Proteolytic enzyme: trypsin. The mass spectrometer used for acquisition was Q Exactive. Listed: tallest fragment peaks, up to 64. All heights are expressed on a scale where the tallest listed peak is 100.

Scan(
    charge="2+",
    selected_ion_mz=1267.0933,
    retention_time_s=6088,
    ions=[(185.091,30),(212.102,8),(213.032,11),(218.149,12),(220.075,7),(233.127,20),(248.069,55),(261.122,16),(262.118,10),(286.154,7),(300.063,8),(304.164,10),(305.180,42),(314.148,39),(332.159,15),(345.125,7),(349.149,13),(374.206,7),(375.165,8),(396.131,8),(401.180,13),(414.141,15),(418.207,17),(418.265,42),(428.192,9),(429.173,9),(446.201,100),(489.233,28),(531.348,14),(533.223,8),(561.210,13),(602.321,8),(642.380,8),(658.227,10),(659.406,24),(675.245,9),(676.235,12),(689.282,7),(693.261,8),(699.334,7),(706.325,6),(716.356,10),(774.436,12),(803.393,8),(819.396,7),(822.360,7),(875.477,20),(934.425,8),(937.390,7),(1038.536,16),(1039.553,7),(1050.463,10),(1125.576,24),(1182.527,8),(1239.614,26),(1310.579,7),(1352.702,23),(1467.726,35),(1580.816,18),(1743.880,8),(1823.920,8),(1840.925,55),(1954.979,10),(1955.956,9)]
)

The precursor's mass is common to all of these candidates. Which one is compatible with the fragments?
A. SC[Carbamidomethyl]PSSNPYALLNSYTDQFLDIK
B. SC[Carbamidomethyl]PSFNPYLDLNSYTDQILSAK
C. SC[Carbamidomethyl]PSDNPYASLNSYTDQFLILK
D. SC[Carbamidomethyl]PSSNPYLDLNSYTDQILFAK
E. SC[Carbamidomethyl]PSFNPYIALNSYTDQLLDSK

Option B, SC[Carbamidomethyl]PSFNPYLDLNSYTDQILSAK. Matching b and y ions: 2 for A, 19 for B, 2 for C, 3 for D and 8 for E.

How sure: very strong
Interpreted peaks:
185.09 → int(PS)
212.10 → int(NP)
218.15 → y2
220.08 → a2
233.13 → int(PY-CO)
248.07 → b2
261.12 → int(PY)
262.12 → int(FN)
305.18 → y3
314.15 → int(PSF-H2O)
332.16 → int(PSF)
345.13 → b3
349.15 → int(SFN)
374.21 → int(PYL)
375.17 → int(NPY)
414.14 → b4-H2O
418.27 → y4
446.20 → int(PSFN)
489.23 → int(PYLD)
531.35 → y5
561.21 → b5-H2O
642.38 → y6-NH3
659.41 → y6
676.24 → b6-NH3
693.26 → b6
716.36 → int(PYLDLN)
774.44 → y7
875.48 → y8
1038.54 → y9
1125.58 → y10
1239.61 → y11
1352.70 → y12
1467.73 → y13
1580.82 → y14
1743.88 → y15
1840.93 → y16
1954.98 → y17